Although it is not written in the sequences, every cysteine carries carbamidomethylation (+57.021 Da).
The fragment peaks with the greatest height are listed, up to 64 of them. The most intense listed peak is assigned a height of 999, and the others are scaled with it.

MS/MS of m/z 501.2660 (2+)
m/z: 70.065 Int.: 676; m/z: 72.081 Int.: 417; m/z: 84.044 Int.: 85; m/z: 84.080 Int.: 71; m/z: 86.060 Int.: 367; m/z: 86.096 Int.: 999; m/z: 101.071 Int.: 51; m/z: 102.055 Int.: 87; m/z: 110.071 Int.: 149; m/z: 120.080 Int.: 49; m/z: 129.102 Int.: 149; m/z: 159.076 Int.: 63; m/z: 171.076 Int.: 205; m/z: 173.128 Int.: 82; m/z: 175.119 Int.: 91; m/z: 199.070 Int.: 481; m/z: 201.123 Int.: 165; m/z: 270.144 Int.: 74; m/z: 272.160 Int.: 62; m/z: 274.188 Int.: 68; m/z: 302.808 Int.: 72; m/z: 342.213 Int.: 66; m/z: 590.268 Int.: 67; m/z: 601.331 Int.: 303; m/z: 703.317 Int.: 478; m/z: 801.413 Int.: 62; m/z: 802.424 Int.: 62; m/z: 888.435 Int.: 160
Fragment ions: 70.065 [immonium P], 72.081 [immonium V], 84.044 [immonium E-H2O], 86.096 [immonium L/I], 102.055 [immonium E], 159.076 [int(SA)], 173.128 [a2], 175.119 [y1], 201.123 [b2], 272.160 [b3], 274.188 [y2], 601.331 [y5], 801.413 [y7], 888.435 [y8]
Suggested sequence: LSAEPTEVR
Match confidence: 99%
PTMs: none
Monoisotopic mass: 1000.5189 Da
Intensity explained: 59%
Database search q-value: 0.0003
Neutral mass: 1000.517 Da

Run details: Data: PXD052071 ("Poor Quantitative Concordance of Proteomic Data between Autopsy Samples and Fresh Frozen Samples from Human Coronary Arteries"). Sample origin: Homo sapiens. The sample: material: left anterior descending coronary artery, distal segment. Peptides were generated by digestion with trypsin. Precursors were fragmented using HCD; instrument: Q Exactive HF.